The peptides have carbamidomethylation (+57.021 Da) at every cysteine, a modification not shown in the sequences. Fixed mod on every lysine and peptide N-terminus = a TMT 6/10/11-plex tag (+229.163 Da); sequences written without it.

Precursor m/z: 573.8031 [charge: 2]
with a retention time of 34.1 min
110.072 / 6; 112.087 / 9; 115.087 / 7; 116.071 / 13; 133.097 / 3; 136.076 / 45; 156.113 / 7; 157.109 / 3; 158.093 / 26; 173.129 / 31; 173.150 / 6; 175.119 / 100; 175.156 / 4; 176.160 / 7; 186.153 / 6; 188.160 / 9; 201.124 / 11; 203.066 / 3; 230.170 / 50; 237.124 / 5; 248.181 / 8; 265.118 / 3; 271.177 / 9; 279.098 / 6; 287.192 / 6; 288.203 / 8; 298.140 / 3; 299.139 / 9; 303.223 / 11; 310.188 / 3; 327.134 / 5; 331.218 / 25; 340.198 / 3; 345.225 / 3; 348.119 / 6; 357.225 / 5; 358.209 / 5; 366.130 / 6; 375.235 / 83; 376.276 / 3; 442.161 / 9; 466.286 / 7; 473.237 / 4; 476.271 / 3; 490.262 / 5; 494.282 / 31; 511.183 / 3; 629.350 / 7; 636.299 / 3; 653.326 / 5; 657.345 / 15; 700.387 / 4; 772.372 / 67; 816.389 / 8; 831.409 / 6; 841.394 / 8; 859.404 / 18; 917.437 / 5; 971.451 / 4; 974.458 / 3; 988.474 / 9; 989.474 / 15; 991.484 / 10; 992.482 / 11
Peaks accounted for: imm R-NH3 112.09 | imm Y 136.08 | y1-H2O+ 157.11 | y1-NH3+ 158.09 | int. SI-CO 173.13 | y1+ 175.12 | int. SI 201.12 | int. DS 203.07 | tag ion 230.17 | y4-NH3++ 237.12 | y2-NH3+ 271.18 | int. YD 279.10 | y2+ 288.20 | int. YY-CO 299.14 | a1+ 303.22 | int. YY 327.13 | b1+ 331.22 | int. YDS-H2O 348.12 | y3-H2O+ 357.23 | y3-NH3+ 358.21 | int. YDS 366.13 | y3+ 375.24 | int. YYD 442.16 | a2+ 466.29 | y4-NH3+ 473.24 | b2-H2O+ 476.27 | y4+ 490.26 | b2+ 494.28 | a3+ 629.35 | y5-NH3+ 636.30 | y5+ 653.33 | b3+ 657.35 | b4+ 772.37 | y6+ 816.39 | a5+ 831.41 | b5-H2O+ 841.39 | b5+ 859.40
First choice: TYYDSIR
Est. probability: 99%
Competing matches: -
Molecular formula: C49[13C]4H80N11[15N]O16 | Monoisotopic mass: 1145.5920 Da | Error: -0.3 ppm | Explained intensity: 80% | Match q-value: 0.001 | Protein: type I protein arginine methyltransferase (PF3D7_1426200, Q8ILK1) | Protein positions: 105-111 | Protein's organism: Plasmodium falciparum | Measured neutral mass: 1145.592 Da

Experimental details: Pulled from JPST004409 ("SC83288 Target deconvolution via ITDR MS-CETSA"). Organism(s): Plasmodium falciparum. Sample details: run type: fraction series; material: live cells; treatment: SC83288 dose series and vehicle (DMSO); thermal challenge temperature: 37 °C; TMT channels: 10-point SC83288 concentration range and DMSO; fraction: 8. The digesting enzyme was trypsin. Fragmentation by HCD; spectra measured on Q Exactive.